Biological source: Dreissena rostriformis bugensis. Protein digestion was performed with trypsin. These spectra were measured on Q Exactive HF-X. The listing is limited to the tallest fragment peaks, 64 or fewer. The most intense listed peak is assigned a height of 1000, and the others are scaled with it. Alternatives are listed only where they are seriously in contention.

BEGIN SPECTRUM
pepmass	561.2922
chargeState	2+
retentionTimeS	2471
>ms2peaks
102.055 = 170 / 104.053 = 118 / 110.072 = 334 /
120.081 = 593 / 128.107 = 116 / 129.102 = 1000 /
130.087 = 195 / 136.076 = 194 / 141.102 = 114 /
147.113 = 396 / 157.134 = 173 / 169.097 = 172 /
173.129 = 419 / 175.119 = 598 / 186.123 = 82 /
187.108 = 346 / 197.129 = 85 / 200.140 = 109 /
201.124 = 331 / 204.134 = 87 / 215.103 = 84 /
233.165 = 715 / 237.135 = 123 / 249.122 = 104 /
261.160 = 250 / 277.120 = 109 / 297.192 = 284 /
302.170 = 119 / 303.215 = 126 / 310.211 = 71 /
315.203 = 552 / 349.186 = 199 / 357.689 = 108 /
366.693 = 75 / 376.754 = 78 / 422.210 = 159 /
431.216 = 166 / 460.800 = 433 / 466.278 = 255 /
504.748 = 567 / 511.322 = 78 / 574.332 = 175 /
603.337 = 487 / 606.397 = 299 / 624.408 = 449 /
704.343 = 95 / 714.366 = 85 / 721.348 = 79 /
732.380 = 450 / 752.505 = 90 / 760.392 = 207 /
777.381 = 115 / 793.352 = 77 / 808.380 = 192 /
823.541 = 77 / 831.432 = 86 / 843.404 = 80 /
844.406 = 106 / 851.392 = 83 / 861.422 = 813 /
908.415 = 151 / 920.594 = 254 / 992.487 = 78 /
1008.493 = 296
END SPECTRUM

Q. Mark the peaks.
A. 175.119: y1, 303.215: y2, 466.278: y3, 603.337: y4, 302.170: y4++, 732.380: y5, 366.693: y5++, 861.422: y6, 431.216: y6++, 1008.493: y7, 504.748: y7++, 261.160: b2, 714.366: y5-H2O, 357.689: y5-H2O++, 843.404: y6-H2O, 422.210: y6-H2O++, 233.165: a2, 249.122: int(FE-CO), 277.120: int(FE), 102.055: imm(E), 110.072: imm(H), 120.081: imm(F), 136.076: imm(Y)

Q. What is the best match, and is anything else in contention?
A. LFEEHYKR (99%)

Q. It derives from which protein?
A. Glutathione S-transferase (DPMN_004069, A0A9D4RVK1, Dreissena polymorpha), residues 184 to 191.

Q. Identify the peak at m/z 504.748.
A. The ion y7++ accounts for m/z 504.748: the last 7 residues (FEEHYKR), charge 2+.

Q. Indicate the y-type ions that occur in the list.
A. y1, y2, y3, y4, y5, y6 and y7.